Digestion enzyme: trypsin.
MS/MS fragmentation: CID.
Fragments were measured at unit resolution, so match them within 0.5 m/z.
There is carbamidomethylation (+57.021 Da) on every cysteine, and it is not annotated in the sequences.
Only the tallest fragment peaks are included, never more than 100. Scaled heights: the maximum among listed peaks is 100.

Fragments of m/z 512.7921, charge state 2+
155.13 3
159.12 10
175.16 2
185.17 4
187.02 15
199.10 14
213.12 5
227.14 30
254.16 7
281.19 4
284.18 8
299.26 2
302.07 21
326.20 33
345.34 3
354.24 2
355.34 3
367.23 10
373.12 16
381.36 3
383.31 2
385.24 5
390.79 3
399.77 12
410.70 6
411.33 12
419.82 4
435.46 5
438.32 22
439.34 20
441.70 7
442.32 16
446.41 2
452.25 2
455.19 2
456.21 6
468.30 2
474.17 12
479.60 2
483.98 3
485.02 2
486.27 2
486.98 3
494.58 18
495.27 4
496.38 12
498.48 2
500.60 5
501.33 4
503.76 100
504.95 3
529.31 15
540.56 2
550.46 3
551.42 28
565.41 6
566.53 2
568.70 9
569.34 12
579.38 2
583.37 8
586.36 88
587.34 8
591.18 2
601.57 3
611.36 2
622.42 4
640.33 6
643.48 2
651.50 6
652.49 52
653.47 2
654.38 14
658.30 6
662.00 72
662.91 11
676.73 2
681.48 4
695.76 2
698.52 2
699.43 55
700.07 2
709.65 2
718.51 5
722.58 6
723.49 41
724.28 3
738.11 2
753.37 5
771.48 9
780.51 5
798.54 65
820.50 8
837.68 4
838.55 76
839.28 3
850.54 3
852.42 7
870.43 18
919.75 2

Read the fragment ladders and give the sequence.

The precursor at m/z 512.7921, charge 2+, has a neutral mass of 1023.570 Da.

Start at 19.018 (water plus a proton) and follow the y series from the C-terminus:
y 155.13: +136.11 = an open gap
y 254.16: +99.03 = V
y 367.23: +113.07 = L/I
y 438.32: +71.09 = A
y 551.42: +113.10 = L/I
y 652.49: +101.07 = T
y 723.49: +71.00 = A
y 838.55: +115.06 = D
End of the y ladder to MH+: 186.03 = a gap that may be W, or A + D, or E + G, or S + V (this step gives no order)

Beginning at a proton (1.007), read the b ions from the N-terminus:
b 187.02: +186.01 = a gap that may be W, or A + D, or E + G, or S + V (this step gives no order)
b 302.07: +115.05 = D
b 373.12: +71.05 = A
b 474.17: +101.05 = T
b 658.30: +184.13 = a gap that may be A + L/I, or P + S (this step gives no order)
b 771.48: +113.18 = L/I
b 870.43: +98.95 = V
Delta mass, final b ion to full peptide (MH+ minus water): 136.14 = an open gap

Result: [186.01]DATLALV[136.11], incomplete where a mass is shown. I and L are not distinguished.

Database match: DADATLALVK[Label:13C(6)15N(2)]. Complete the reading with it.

DA weighs 186.064, for the gap of 186.01.
K[Label:13C(6)15N(2)] weighs 136.109, for the gap of 136.11.
The whole peptide comes to 1023.569 Da, against 1023.570 measured.

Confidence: high, 99%
Ion assignments: 503.76 precursor-H2O++; 838.55 y8+; 652.49 y6+; 723.49 y7+; 551.42 y5+; 438.32 y4+; 302.07 b3+; 870.43 b9+; 373.12 b4+; 187.02 b2+; 474.17 b5+; 569.34 b6-H2O+; 367.23 y3+; 159.12 a2+; 771.48 b8+; 284.18 b3-H2O+; 820.50 y8-H2O+; 852.42 b9-H2O+; 254.16 y2+; 456.21 b5-H2O+; 640.33 b7-H2O+; 658.30 b7+; 753.37 b8-H2O+; 155.13 y1+; 653.47 y6+ isotope